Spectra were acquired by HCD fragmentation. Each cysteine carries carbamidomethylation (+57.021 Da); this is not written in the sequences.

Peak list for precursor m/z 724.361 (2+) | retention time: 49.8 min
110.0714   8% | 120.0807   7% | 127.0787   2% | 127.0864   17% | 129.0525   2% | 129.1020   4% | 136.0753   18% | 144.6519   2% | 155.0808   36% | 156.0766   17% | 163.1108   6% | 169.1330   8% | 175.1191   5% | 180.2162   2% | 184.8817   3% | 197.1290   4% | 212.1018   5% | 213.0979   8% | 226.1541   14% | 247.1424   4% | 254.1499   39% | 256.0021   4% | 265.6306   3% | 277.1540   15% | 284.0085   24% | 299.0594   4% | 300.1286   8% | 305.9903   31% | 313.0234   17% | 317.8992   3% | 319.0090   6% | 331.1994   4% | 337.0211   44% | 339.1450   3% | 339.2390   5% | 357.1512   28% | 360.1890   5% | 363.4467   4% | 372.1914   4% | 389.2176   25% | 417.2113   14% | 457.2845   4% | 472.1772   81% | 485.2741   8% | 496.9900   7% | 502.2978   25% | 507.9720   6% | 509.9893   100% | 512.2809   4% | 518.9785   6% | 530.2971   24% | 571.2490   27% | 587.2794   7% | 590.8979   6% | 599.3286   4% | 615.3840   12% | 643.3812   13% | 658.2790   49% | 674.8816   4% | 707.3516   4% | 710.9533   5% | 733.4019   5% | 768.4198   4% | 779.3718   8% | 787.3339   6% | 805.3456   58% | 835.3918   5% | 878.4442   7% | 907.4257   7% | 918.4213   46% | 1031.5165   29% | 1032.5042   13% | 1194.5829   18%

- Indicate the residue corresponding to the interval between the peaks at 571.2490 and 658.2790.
  The peaks are 87.0300 apart, matching serine (S) with residue mass 87.0320.

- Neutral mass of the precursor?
  Take the m/z, subtract 1.00728, multiply what remains by 2, and you get 1446.707 Da.

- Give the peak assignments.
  [(156.08, "y1"), (213.10, "y2"), (300.13, "y3"), (357.15, "y4"), (472.18, "y5"), (571.25, "y6"), (658.28, "y7"), (805.35, "y8"), (918.42, "y9"), (1031.52, "y10"), (1194.58, "y11"), (155.08, "b2"), (254.15, "b3"), (417.21, "b4"), (530.30, "b5"), (643.38, "b6"), (339.15, "y4-H2O"), (787.33, "y8-H2O"), (512.28, "b5-H2O"), (127.09, "a2"), (226.15, "a3"), (389.22, "a4"), (615.38, "a6"), (169.13, "internal PV-CO"), (197.13, "internal PV"), (277.15, "internal YL"), (360.19, "internal PVY"), (110.07, "imm H"), (120.08, "imm F"), (136.08, "imm Y")]

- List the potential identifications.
  1. GPVYLLFSVN[Deamidated]GSGH, 0.99

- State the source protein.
  YTH domain-containing family protein 1 (YTHDF1, Q9BYJ9), residues 432 to 445 (not unique: other genes encoding it, 1).

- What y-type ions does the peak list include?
  y1, y2, y3, y4, y5, y6, y7, y8, y9, y10 and y11.

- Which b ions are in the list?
  b2, b3, b4, b5 and b6.